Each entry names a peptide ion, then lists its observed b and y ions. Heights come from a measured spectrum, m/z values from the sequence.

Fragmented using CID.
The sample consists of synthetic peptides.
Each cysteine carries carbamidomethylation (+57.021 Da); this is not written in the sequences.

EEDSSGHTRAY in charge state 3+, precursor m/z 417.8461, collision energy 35
peak 182.081 / 1 y1
peak 253.118 / 1 y2
peak 255.637 / 1 y4^2+
peak 259.092 / 1 b2
peak 324.167 / 1 y5^2+
peak 352.677 / 17 y6^2+
peak 374.119 / 1 b3
peak 396.193 / 44 y7^2+
peak 409.219 / 1 y3
peak 422.159 / 2 b8^2+
peak 439.709 / 51 y8^2+
peak 497.223 / 100 y9^2+
peak 500.210 / 1 b9^2+
peak 510.267 / 1 y4
peak 535.729 / 1 b10^2+
peak 548.183 / 1 b5
peak 561.744 / 1 y10^2+
peak 605.205 / 1 b6
peak 647.326 / 1 y5
peak 704.347 / 1 y6
peak 791.379 / 1 y7
peak 843.312 / 1 b8

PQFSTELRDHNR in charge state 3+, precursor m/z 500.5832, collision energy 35
peak 175.119 / 1 y1
peak 226.119 / 13 b2
peak 271.128 / 1 y4^2+
peak 289.162 / 1 y2
peak 349.178 / 1 y5^2+
peak 373.187 / 3 b3
peak 405.720 / 27 y6^2+
peak 426.221 / 8 y3
peak 460.219 / 1 b4
peak 470.241 / 2 y7^2+
peak 480.251 / 3 b8^2+
peak 520.765 / 2 y8^2+
peak 537.764 / 3 b9^2+
peak 541.248 / 1 y4
peak 561.267 / 1 b5
peak 564.281 / 13 y9^2+
peak 606.294 / 1 b10^2+
peak 637.815 / 100 y10^2+
peak 663.315 / 1 b11^2+
peak 690.309 / 5 b6
peak 697.349 / 1 y5
peak 701.845 / 24 y11^2+
peak 803.393 / 1 b7
peak 810.433 / 1 y6
peak 1074.521 / 1 b9

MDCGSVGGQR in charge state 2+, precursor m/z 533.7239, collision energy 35
peak 175.119 / 4 y1
peak 247.075 / 14 b2
peak 302.164 / 1 y6^2+
peak 303.178 / 4 y2
peak 360.199 / 19 y3
peak 407.105 / 25 b3
peak 410.690 / 80 y8^2+
peak 417.220 / 100 y4
peak 464.127 / 6 b4
peak 468.204 / 17 y9^2+
peak 516.289 / 53 y5
peak 551.159 / 14 b5
peak 603.321 / 19 y6
peak 650.227 / 29 b6
peak 660.342 / 49 y7
peak 707.249 / 9 b7
peak 764.270 / 1 b8
peak 820.373 / 46 y8
peak 892.329 / 4 b9
peak 935.400 / 15 y9

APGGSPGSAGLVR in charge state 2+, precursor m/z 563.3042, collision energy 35
peak 169.097 / 1 b2
peak 175.119 / 1 y1
peak 226.119 / 1 b3
peak 274.187 / 2 y2
peak 283.140 / 3 b4
peak 330.195 / 1 y7^2+
peak 370.172 / 18 b5
peak 378.722 / 9 y8^2+
peak 387.271 / 1 y3
peak 422.238 / 2 y9^2+
peak 444.293 / 4 y4
peak 467.225 / 1 b6
peak 479.259 / 1 y11^2+
peak 515.330 / 4 y5
peak 524.246 / 1 b7
peak 527.786 / 90 y12^2+
peak 602.362 / 3 y6
peak 611.278 / 1 b8
peak 659.383 / 6 y7
peak 682.315 / 1 b9
peak 739.337 / 1 b10
peak 756.436 / 100 y8
peak 843.468 / 11 y9
peak 852.421 / 1 b11
peak 900.490 / 6 y10
peak 951.489 / 3 b12
peak 957.511 / 27 y11
peak 1054.564 / 1 y12